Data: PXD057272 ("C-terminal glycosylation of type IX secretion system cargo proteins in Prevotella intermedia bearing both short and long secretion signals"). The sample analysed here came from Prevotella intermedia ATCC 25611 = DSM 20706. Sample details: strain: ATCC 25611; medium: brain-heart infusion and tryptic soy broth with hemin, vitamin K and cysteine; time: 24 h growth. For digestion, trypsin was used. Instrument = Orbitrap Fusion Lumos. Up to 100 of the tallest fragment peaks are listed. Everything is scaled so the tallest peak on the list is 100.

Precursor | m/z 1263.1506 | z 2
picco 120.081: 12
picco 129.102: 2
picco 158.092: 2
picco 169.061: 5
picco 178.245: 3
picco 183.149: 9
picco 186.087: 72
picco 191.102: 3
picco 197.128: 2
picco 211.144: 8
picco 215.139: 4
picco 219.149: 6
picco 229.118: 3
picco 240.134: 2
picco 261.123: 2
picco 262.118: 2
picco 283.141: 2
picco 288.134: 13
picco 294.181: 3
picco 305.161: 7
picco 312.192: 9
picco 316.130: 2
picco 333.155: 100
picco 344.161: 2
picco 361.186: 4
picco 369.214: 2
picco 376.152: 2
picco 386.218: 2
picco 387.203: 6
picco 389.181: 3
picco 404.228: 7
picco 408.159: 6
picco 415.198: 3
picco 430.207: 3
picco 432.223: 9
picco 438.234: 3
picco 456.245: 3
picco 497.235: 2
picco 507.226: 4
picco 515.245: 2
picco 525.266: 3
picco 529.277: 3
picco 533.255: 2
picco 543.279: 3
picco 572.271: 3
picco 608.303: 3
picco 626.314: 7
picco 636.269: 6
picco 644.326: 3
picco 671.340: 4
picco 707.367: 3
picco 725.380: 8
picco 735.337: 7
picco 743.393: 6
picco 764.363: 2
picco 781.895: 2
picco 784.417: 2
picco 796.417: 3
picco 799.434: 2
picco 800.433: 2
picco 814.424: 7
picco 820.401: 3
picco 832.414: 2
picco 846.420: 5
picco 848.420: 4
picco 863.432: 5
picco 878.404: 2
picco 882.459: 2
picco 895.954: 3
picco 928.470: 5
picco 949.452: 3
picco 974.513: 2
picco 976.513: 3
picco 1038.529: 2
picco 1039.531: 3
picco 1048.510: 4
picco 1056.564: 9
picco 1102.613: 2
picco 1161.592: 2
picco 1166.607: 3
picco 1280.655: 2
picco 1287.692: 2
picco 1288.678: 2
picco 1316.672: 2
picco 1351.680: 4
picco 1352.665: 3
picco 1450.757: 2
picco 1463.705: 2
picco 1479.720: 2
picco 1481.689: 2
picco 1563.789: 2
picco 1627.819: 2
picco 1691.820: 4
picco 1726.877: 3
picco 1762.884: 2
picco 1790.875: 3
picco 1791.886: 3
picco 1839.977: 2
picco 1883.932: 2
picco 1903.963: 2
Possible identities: {"ANFVPITGSSTVANKPYM(+15.99)VEVLTA": 0.85, "ANFVPITGSSTVANKP(+15.99)YMVEVLTA": 0.15}
The site of the modification is ambiguous.
Modified residues: oxidation on M18
Intensity explained: 64%
Backbone bonds with an ion: 12 of 23
Order not shown by the fragments: A1-N2, T7-G8, S9-T11, P16-L22, T23-A24
Peaks accounted for for the leading candidate: 120.081 [imm F], 158.092 [a2], 169.061 [b2-NH3], 183.149 [internal PI-CO], 186.087 [b2], 191.102 [y2], 197.128 [internal VP], 211.144 [internal PI], 215.139 [internal IT], 229.118 [internal VE], 261.123 [internal PY], 262.118 [internal NF], 294.181 [internal PIT-H2O], 305.161 [a3], 312.192 [internal PIT], 316.130 [b3-NH3], 333.155 [b3], 361.186 [internal NFV], 369.214 [internal PITG], 376.152 [internal M(+15.99)VE], 404.228 [a4], 408.159 [internal PYM(+15.99)], 415.198 [b4-NH3], 432.223 [b4], 456.245 [internal PITGS], 507.226 [internal PYM(+15.99)V], 529.277 [b5], 543.279 [internal PITGSS], 636.269 [internal PYM(+15.99)VE], 735.337 [internal PYM(+15.99)VEV], 784.417 [b16-NH3^2], 800.433 [b8], 863.432 [y16^2], 974.513 [y9-CH4SO], 1038.529 [y9], 1102.613 [y10-CH4SO], 1161.592 [y22-H2O^2], 1166.607 [y10], 1280.655 [y11], 1287.692 [y12-CH4SO], 1351.680 [y12], 1450.757 [y13], 1883.932 [y18]